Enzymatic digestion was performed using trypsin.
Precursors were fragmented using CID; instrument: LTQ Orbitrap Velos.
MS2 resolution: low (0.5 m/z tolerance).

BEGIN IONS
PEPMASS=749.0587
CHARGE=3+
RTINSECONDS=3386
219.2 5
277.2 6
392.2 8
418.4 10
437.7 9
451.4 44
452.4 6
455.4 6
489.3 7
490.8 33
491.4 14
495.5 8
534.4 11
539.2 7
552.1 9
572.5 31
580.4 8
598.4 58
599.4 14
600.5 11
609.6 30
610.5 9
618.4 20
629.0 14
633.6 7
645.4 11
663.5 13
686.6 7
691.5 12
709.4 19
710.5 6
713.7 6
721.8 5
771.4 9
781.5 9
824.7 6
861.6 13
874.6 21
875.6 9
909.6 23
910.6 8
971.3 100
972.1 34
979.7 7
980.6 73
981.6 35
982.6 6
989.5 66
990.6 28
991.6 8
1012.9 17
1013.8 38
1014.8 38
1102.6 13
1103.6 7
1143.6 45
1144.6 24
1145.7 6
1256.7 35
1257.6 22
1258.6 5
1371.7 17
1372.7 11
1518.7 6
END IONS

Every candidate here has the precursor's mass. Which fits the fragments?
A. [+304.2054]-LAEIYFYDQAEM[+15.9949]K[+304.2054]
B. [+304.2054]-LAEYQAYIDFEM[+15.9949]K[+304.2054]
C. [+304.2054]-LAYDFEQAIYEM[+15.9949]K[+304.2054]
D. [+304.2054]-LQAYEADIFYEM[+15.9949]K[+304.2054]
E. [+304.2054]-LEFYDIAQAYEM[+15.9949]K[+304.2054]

Result: B, [+304.2054]-LAEYQAYIDFEM[+15.9949]K[+304.2054]. The b and y ions that match come to 6 for A, 19 for B, 5 for C, 7 for D and 6 for E.

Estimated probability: 99%
Peak labels: 418.4 b1, 437.7 y4^2+, 451.4 y1, 452.4 y1 13C, 455.4 b5^2+, 489.3 b2, 490.8 b6^2+, 495.5 y5^2+, 552.1 y6^2+, 572.5 b7^2+, 580.4 y2-H2O, 598.4 y2, 599.4 y2 13C, 618.4 b3, 629.0 b8^2+, 633.6 y7^2+, 686.6 b9^2+, 709.4 y3-H2O, 781.5 b4, 824.7 b11^2+, 874.6 y4, 875.6 y4 13C, 909.6 b5, 910.6 b5 13C, 980.6 b6, 981.6 b6 13C, 989.5 y5, 990.6 y5 13C, 1102.6 y6, 1103.6 y6 13C, 1143.6 b7, 1144.6 b7 13C, 1256.7 b8, 1257.6 b8 13C, 1371.7 b9, 1372.7 b9 13C, 1518.7 b10